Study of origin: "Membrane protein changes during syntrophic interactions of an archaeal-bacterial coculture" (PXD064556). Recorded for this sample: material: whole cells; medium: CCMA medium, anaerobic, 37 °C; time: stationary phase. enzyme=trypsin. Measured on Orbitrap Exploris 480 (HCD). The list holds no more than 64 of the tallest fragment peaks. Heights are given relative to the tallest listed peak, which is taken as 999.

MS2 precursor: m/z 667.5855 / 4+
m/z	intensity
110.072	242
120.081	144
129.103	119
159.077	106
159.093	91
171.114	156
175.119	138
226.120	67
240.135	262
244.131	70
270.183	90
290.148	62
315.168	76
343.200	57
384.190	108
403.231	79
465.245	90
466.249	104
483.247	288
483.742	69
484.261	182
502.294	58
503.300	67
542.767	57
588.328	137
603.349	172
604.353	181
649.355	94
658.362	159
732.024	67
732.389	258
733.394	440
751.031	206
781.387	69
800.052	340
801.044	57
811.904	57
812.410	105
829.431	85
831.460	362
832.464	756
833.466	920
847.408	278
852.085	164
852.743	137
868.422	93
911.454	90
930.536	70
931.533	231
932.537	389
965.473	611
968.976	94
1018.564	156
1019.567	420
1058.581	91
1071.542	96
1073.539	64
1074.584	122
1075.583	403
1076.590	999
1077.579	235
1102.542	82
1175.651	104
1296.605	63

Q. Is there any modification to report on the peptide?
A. None to report.

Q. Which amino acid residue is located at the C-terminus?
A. That is arginine (R).

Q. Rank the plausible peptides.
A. {"LGVFGAWDKPYVTMHPSYEAATAR": 0.99}

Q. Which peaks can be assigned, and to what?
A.
965.473 → y9
800.052 → y21³⁺
483.247 → y9²⁺
847.408 → y15²⁺
110.072 → immonium H
751.031 → y20³⁺
852.085 → y23³⁺
171.114 → b2
120.081 → immonium F
175.119 → y1
968.976 → y17²⁺
868.422 → y8
159.093 → immonium W
270.183 → b3
911.454 → y16²⁺
1102.542 → y10
244.131 → AAT internal
781.387 → y7
226.120 → AAT-H2O internal
732.024 → y19³⁺
542.767 → y10-H2O²⁺
Probably co-isolated: GTVGSVVETVIDR, 2+, precursor 666.36. Ions: b2 159.077, y2 290.148, b4 315.168, y3 403.231, y5 603.349, y6 732.389, y7 831.460, y8 930.536, y10 1074.584